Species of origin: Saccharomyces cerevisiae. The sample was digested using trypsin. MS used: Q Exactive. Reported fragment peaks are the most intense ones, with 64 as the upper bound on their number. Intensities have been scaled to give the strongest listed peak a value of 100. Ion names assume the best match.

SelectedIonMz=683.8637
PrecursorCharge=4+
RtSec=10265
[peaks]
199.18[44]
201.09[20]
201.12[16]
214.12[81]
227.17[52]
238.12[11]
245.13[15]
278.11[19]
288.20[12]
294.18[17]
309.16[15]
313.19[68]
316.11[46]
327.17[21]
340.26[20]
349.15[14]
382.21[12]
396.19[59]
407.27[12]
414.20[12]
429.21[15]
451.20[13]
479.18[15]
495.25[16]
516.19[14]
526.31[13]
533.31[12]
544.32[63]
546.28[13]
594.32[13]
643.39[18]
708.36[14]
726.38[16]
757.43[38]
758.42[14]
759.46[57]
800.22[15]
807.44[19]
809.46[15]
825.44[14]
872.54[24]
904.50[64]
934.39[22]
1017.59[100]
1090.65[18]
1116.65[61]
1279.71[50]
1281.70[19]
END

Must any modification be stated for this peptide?
Nope.

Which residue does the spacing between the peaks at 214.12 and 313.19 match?
The gap amounts to 99.07; the matching residue is valine (V) at residue mass 99.07.

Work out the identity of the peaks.
| m/z | ion |
|---|---|
| 201.09 | internal-AE |
| 214.12 | b_2 |
| 294.18 | y_2 |
| 313.19 | b_3 |
| 316.11 | internal-AED |
| 327.17 | internal-PASA |
| 407.27 | y_3 |
| 414.20 | internal-PASAS |
| 479.18 | internal-DAEY |
| 526.31 | y_4-H2O |
| 544.32 | y_4 |
| 643.39 | y_5 |
| 708.36 | b_8-H2O |
| 726.38 | b_8 |
| 757.43 | y_6 |
| 825.44 | b_9 |
| 904.50 | y_7 |
| 1017.59 | y_8 |
| 1116.65 | y_9 |
| 1279.71 | y_10 |

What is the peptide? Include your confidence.
  NVVPASASVIAEDAEYVLFNVHLFK (firm)